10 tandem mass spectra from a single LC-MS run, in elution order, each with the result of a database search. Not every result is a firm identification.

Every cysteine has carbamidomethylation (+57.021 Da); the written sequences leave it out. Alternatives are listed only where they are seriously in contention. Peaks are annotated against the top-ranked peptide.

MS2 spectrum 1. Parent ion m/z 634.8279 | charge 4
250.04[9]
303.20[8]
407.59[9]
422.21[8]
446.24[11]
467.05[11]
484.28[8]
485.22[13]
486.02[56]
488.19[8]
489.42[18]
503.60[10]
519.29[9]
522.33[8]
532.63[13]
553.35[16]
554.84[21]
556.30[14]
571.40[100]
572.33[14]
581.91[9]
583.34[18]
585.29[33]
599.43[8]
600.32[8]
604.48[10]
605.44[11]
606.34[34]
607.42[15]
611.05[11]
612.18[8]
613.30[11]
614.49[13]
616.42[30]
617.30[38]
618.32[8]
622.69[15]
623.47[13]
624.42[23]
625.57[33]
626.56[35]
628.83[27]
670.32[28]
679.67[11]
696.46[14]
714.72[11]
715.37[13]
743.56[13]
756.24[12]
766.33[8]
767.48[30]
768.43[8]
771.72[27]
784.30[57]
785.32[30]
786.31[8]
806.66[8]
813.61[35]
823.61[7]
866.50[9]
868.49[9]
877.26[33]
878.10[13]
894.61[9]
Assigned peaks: 679.67 [y12++], 771.72 [y14++ +LA], 877.26 [y16++ +PN], 585.29 [y16+++], 571.40 [b6], 784.30 [b8 +VN], 422.21 [b5-H2O], 766.33 [b8-H2O], 823.61 [b16-H2O++], 486.02 [y9++ or y4], 715.37 [b14++ or y13++], 572.33 [b6 iso1], 785.32 [b8 iso1]
Top hit: HGSGTMVNPNLAHLHPQGTTTPLR (0.90)
Chemical formula: C108H174N36O33S; Intensity explained: 34%; Cleavages seen: 4 of 23; Neutral mass: 2535.282 Da; Order taken from the database: H1-M6, V7-N8, P9-N10, L11-A12, H13-R24

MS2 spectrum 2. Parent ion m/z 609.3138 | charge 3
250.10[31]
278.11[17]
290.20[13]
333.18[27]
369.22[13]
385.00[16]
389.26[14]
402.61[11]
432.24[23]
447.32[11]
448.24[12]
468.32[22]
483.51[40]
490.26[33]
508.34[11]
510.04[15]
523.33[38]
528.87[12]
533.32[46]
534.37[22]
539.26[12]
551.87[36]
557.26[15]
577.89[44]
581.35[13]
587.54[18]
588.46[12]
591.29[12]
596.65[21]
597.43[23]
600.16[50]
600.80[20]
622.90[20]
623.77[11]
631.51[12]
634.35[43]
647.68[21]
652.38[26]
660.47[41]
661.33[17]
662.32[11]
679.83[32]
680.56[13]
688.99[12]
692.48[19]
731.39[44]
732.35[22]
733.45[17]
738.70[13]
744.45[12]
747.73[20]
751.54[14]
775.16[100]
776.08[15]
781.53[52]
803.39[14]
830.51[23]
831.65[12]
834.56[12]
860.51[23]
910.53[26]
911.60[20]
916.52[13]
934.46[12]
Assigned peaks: 333.18 [y3 +SAR], 432.24 [y4 +V], 533.32 [y5 +T], 634.35 [y6 +T], 781.53 [y7 +F], 910.53 [y8 +E], 803.39 [b8], 916.52 [b9 +I], 523.33 [b10++ +E], 688.99 [b13-H2O++], 534.37 [y5 iso1]
Top hit: HTHLGAEGIEFTTVSAR (0.90)
Chemical formula: C79H124N24O26; Intensity explained: 22%; Cleavages seen: 7 of 16; Species: Cutibacterium granulosum; Neutral mass: 1824.920 Da; Order taken from the database: H1-G8, S15-R17

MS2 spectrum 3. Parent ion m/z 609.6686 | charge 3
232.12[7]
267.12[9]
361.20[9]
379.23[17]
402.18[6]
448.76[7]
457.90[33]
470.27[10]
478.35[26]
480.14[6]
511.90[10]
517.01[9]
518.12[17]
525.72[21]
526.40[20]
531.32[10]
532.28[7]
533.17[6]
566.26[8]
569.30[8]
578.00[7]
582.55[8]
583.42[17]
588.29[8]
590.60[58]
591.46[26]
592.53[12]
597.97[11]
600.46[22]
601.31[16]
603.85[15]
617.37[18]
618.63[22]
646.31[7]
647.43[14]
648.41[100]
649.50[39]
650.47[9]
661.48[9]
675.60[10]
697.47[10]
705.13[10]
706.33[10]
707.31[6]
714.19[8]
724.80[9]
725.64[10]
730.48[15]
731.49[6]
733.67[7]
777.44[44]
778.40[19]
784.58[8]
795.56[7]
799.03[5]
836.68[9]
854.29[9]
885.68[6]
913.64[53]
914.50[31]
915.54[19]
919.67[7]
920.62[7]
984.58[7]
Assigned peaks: 232.12 [y2 +GR], 379.23 [y3 +F], 478.35 [y4 +V], 648.41 [y6 +GL], 777.44 [y7 +E], 457.90 [y8++ +H], 470.27 [b4], 583.42 [b5 +L], 697.47 [b6 +N], 784.58 [b7 +S], 913.64 [b8 +E], 525.72 [b9++ +H], 590.60 [b10++ +E], 675.60 [b12++ +GL], 724.80 [b13++ +V], 361.20 [y3-H2O], 517.01 [b9-H2O++], 603.85 [prec-H2O+++], 649.50 [y6 iso1], 778.40 [y7 iso1]
Top hit: RLSILNSEHEGLVFGR (0.99)
Chemical formula: C80H131N25O24; Intensity explained: 51%; Cleavages seen: 10 of 15; Neutral mass: 1825.984 Da; Order taken from the database: R1-I4, G11-L12, G15-R16

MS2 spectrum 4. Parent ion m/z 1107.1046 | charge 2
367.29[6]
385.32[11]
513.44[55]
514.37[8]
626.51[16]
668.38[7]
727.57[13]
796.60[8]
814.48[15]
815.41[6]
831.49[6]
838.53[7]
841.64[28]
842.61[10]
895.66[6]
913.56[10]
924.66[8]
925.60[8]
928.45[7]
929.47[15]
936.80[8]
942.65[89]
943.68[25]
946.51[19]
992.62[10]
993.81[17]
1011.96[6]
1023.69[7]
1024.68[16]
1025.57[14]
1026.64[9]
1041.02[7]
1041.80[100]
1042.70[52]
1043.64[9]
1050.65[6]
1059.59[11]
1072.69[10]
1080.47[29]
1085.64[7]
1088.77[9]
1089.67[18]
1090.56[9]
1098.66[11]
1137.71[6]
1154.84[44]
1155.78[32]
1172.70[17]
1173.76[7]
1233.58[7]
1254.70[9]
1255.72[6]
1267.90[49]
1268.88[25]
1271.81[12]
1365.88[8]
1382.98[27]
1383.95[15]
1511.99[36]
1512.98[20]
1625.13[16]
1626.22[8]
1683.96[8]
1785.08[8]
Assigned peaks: 513.44 [y4], 626.51 [y5 +L], 727.57 [y6 +T], 841.64 [y7 +N], 942.65 [y8 +T], 1041.80 [y9 +V], 1154.84 [y10 +I], 1267.90 [y11 +L], 1382.98 [y12 +D], 1511.99 [y13 +E], 1625.13 [y14 +I], 1785.08 [y15 +C], 936.80 [y16++ +S], 993.81 [y17++ +N], 1050.65 [y18++ +N], 831.49 [b7], 946.51 [b8 +D], 1059.59 [b9 +L], 1172.70 [b10 +I], 1271.81 [b11 +V], 924.66 [y8-H2O], 1023.69 [y9-H2O], 1024.68 [y9-NH3], 1137.71 [y10-NH3], 1365.88 [y12-NH3], 814.48 [b7-NH3], 928.45 [b8-H2O], 929.47 [b8-NH3], 1254.70 [b11-NH3], 1683.96 [b15-NH3], 514.37 [y4 iso1], 815.41 [b7-NH3 iso1], 842.61 [y7 iso1], 943.68 [y8 iso1], 1042.70 [y9 iso1], 1155.78 [y10 iso1], 1173.76 [b10 iso1], 1255.72 [b11-NH3 iso1], 1268.88 [y11 iso1], 1383.95 [y12 iso1], 1512.98 [y13 iso1], 1626.22 [y14 iso1]
Top hit: LNNSCIEDLIVTNTLPIRK (0.99)
Chemical formula: C95H165N27O31S; Intensity explained: 81%; Cleavages seen: 15 of 18; Species: Cutibacterium granulosum; Neutral mass: 2212.195 Da; Order taken from the database: P16-K19

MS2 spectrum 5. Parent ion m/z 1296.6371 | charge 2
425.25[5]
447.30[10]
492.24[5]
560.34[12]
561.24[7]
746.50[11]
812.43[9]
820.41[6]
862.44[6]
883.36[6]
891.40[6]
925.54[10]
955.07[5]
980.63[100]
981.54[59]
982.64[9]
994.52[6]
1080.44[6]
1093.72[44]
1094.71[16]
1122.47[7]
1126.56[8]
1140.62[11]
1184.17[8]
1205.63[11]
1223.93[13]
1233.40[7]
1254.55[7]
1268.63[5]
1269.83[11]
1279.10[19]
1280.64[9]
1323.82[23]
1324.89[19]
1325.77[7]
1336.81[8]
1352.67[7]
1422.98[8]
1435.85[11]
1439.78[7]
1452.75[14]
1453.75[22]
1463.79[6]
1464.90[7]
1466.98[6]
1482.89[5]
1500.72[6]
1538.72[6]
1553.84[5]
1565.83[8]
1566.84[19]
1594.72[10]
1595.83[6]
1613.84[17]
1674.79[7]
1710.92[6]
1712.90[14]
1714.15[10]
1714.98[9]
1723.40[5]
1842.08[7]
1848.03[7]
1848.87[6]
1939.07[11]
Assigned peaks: 560.34 [y6], 746.50 [y7 +W], 883.36 [y8 +H], 980.63 [y9 +P], 1093.72 [y10 +L], 1323.82 [y12 +TE], 1452.75 [y13 +E], 1565.83 [y14 +L], 1712.90 [y15 +F], 1140.62 [b10], 1269.83 [b11 +E], 1205.63 [y11-NH3], 1435.85 [y13-NH3], 862.44 [b8-H2O], 1122.47 [b10-H2O], 1352.67 [b12-H2O], 1482.89 [b13-NH3], 1594.72 [b14-H2O], 447.30 [y5 or b4-H2O], 981.54 [y9 iso1], 1094.71 [y10 iso1], 1324.89 [y12 iso1]
Top hit: FPYGTGEQFLETELPHWLGSGAR (0.90)
Chemical formula: C120H170N30O35; Intensity explained: 55%; Cleavages seen: 9 of 22; Neutral mass: 2591.260 Da; Order taken from the database: F1-Q8, T12-E13, L18-R23

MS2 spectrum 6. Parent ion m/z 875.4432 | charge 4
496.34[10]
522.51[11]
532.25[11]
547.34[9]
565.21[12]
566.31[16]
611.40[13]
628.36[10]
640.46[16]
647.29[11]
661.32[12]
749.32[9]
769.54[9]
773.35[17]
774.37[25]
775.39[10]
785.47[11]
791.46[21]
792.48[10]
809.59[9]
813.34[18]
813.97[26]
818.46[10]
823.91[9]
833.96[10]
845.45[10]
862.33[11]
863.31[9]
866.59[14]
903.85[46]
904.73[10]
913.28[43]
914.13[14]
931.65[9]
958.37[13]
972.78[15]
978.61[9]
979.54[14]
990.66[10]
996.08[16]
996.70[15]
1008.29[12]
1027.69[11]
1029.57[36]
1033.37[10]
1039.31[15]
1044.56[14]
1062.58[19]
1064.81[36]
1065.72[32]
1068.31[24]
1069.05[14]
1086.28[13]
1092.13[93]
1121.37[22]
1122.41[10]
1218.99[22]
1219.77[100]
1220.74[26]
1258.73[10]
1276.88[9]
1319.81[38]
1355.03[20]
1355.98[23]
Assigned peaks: 640.46 [y6], 769.54 [y7 +E], 913.28 [y16++], 978.61 [y17++ +M], 1064.81 [y19++ +AT], 1121.37 [y20++ +L], 1355.03 [y25++], 903.85 [y25+++], 628.36 [b6], 791.46 [b7 +Y], 862.33 [b8 +A], 1062.58 [b10 +SL], 1258.73 [b12 +PV], 866.59 [b17++], 496.34 [b5-H2O], 773.35 [b7-H2O], 774.37 [b7-NH3], 1044.56 [b10-H2O], 566.31 [y5-NH3 or y10++], 775.39 [b7-NH3 iso1], 792.48 [b7 iso1]
Top hit: LIASENYASLPVLATMGTWFSDKYAEGTIGHR (0.90)
Chemical formula: C158H240N40O48S; Intensity explained: 33%; Cleavages seen: 11 of 31; Species: Cutibacterium granulosum; Neutral mass: 3497.744 Da; Order taken from the database: L1-N6, S9-L10, P11-V12, A14-T15, T18-A25, G27-R32

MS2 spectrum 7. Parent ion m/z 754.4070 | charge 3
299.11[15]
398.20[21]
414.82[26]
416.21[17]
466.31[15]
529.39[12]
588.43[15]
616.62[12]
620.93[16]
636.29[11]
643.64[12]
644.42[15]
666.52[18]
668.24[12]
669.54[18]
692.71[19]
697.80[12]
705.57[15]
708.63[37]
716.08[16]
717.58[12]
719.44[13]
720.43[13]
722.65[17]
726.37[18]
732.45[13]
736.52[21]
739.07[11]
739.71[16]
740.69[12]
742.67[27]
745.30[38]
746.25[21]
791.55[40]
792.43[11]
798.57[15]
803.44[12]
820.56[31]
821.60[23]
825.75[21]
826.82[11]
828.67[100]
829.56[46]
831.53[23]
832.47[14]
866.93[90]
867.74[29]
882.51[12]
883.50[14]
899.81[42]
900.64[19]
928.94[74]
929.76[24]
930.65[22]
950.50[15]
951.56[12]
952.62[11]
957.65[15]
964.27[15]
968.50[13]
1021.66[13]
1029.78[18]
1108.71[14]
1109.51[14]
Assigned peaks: 416.21 [y4], 616.62 [y6 +TV], 828.67 [y8 +PD], 957.65 [y9 +E], 666.52 [y13++], 716.08 [y14++ +V], 732.45 [b7], 831.53 [b8 +V], 1029.78 [b10 +VV], 717.58 [b14++], 708.63 [b14-H2O++], 829.56 [y8 iso1], 832.47 [b8 iso1]
Top hit: LEGAFTLVVVSSTEPDTVVAAR (0.90)
Chemical formula: C100H165N25O34; Intensity explained: 25%; Cleavages seen: 8 of 21; Neutral mass: 2260.199 Da; Order taken from the database: L1-L7, S11-T13, P15-D16, T17-V18, V19-R22

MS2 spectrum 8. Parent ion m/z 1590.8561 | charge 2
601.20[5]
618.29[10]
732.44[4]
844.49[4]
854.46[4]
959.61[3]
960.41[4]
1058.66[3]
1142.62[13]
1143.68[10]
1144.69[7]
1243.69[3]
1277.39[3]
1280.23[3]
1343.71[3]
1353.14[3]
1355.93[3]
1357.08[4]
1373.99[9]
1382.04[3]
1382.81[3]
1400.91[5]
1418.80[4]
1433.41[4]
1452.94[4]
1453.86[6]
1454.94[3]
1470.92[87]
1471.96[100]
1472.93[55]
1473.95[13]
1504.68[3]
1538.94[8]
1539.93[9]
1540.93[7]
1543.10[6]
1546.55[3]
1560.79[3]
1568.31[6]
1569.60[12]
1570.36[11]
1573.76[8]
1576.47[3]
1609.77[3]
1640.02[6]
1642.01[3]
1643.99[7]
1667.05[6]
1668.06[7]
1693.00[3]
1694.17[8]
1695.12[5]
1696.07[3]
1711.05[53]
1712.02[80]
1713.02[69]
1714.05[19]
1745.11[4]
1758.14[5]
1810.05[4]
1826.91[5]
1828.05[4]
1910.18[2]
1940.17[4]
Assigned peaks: 618.29 [y5], 1142.62 [y10], 1538.94 [y14], 1640.02 [y15 +T], 1711.05 [y16 +A], 1382.04 [y26++], 959.61 [b8], 1058.66 [b9 +V], 1355.93 [b12 +LAI], 1470.92 [b13 +D], 1910.18 [b18], 1693.00 [y16-H2O], 1694.17 [y16-NH3], 854.46 [b7-H2O], 1452.94 [b13-H2O], 1453.86 [b13-NH3], 1712.02 [a16], 1454.94 [b13-NH3 iso1], 1539.93 [y14 iso1], 1695.12 [y16-NH3 iso1]
Top hit: MWTRPSLSVLAIDATPVAEAINILPSVCR (0.90)
Chemical formula: C141H234N38O41S2; Intensity explained: 41%; Cleavages seen: 10 of 28; Neutral mass: 3179.698 Da; Order taken from the database: M1-T3, R4-S8, L10-I12, P16-A18, A20-L24, P25-R29

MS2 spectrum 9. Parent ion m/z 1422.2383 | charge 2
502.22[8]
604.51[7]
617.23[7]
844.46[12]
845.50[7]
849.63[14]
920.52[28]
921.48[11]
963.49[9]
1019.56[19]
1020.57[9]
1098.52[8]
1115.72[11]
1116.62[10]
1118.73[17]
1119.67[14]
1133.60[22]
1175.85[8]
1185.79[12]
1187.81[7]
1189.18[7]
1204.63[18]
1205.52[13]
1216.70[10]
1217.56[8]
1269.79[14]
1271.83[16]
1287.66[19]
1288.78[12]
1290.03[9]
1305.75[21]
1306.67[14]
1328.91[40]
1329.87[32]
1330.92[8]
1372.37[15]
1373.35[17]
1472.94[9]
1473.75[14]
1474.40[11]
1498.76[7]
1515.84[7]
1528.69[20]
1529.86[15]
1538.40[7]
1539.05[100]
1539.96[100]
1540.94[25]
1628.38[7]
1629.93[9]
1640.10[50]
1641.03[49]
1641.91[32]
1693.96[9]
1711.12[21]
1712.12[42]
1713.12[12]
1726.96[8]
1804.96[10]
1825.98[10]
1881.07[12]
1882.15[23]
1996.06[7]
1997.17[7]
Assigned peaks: 604.51 [y6], 849.63 [y8 +NM], 920.52 [y9 +A], 1019.56 [y10 +V], 1118.73 [y11 +V], 1328.91 [y13 +PI], 1539.05 [y15 +PL], 1640.10 [y16 +T], 1711.12 [y17 +A], 1881.07 [y19 +GL], 963.49 [b9], 1020.57 [b10 +G], 1133.60 [b11 +L], 1204.63 [b12 +A], 1305.75 [b13 +T], 1515.84 [b15 +PL], 1693.96 [y17-NH3], 1115.72 [b11-H2O], 1187.81 [b12-NH3], 1287.66 [b13-H2O], 1498.76 [b15-NH3], 921.48 [y9 iso1], 1119.67 [y11 iso1], 1205.52 [b12 iso1], 1306.67 [b13 iso1], 1329.87 [y13 iso1], 1539.96 [y15 iso1], 1641.03 [y16 iso1]
Top hit: MNVDLSSTDGLATPLPIVVANMTAISGR (0.90)
Chemical formula: C121H207N33O41S2; Intensity explained: 60%; Cleavages seen: 11 of 27; Neutral mass: 2842.462 Da; Order taken from the database: M1-D9, P14-L15, P16-I17, N21-M22, T23-R28

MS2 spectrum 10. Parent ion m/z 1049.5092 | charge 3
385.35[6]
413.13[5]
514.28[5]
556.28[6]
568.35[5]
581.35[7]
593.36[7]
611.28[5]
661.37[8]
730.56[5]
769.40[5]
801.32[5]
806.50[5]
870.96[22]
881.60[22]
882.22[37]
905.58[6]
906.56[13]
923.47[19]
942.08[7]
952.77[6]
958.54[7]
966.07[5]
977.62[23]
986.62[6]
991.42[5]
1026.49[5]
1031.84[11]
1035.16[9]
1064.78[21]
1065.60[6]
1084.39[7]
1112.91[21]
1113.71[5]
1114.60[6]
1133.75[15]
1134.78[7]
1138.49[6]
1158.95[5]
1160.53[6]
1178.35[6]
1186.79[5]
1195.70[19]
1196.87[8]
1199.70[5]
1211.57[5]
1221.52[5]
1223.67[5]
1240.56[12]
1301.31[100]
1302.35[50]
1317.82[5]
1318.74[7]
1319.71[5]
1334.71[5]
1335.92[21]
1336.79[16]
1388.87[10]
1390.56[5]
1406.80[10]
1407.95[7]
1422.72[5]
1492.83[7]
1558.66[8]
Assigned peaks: 593.36 [y5], 977.62 [y9], 1064.78 [y10 +S], 1195.70 [y11 +M], 870.96 [y16++], 906.56 [y17++ +A], 942.08 [y18++ +A], 1112.91 [y21++ +PIM], 413.13 [b4], 514.28 [b5 +T], 661.37 [b6 +F], 923.47 [b8 +DF], 1133.75 [b10 +PI], 1335.92 [b12 +MA], 1406.80 [b13 +A], 905.58 [b8-H2O], 1388.87 [b13-H2O], 1065.60 [y10 iso1], 1134.78 [b10 iso1], 1196.87 [y11 iso1], 1336.79 [b12 iso1], 1407.95 [b13 iso1]
Top hit: IDALTFDFPIMAAPM[+15.9949]DSVMSPSTVIEFGK (0.70); alternatively IDALTFDFPIMAAPMDSVM[+15.9949]SPSTVIEFGK (0.20)
The fragments leave the site open.
Neutral mass: 3145.506 Da

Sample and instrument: The biological source of the sample is Cutibacterium granulosum DSM 20700. Proteins were subjected to digestion with trypsin. The fragmentation method was CID, and the measurements were made on Orbitrap Fusion Lumos. Fragments were measured at unit resolution, so match them within 0.5 m/z.